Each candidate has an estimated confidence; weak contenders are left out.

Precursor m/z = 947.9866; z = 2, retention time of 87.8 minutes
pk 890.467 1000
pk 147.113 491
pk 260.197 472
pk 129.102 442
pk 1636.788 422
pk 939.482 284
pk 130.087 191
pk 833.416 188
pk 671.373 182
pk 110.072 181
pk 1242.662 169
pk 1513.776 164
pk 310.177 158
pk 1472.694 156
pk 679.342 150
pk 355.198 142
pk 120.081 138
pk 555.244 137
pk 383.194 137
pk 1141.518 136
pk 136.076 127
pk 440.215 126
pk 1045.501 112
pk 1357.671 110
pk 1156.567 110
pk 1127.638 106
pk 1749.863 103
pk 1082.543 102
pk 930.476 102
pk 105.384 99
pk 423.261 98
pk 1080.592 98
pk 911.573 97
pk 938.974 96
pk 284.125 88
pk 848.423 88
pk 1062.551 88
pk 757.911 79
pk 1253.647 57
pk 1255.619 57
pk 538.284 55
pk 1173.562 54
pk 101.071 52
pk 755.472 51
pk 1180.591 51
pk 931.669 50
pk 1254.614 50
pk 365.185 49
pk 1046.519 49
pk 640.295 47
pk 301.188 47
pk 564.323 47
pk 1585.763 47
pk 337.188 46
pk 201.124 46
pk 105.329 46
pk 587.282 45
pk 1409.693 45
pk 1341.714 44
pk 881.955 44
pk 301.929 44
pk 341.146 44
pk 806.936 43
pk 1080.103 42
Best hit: DPSRYITPDQLADLYK (99%)
Modified residues: none
Formula: C85H131N21O28
Monoisotopic mass: 1893.9472 Da
Precursor error: +6.0 ppm
Cleavages seen: 9 of 15
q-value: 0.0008
Protein: Alpha-enolase (Eno1, P17182)
Location: 266-281
Protein's organism: Mus musculus
Precursor neutral mass: 1893.959 Da
Fragment ions:
101.071,Q immonium
129.102,y1-H2O
130.087,y1-NH3
136.076,Y immonium
147.113,y1
310.177,y2
341.146,internal PDQ
423.261,y3
538.284,y4
587.282,b10++
640.295,internal PDQLAD
679.342,b12++
833.416,b7
881.955,y15-NH3++
890.467,y15++
930.476,b8
938.974,p-H2O++
939.482,p-NH3++
1045.501,b9
1062.551,y9
1173.562,b10
1357.671,b12
1472.694,b13
1585.763,b14

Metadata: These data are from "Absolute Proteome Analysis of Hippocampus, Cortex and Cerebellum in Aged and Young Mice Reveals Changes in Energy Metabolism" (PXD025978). The biological material was derived from Mus musculus. The proteins underwent trypsin digestion. The mass spectrometer used was Q Exactive HF, with HCD as the fragmentation method.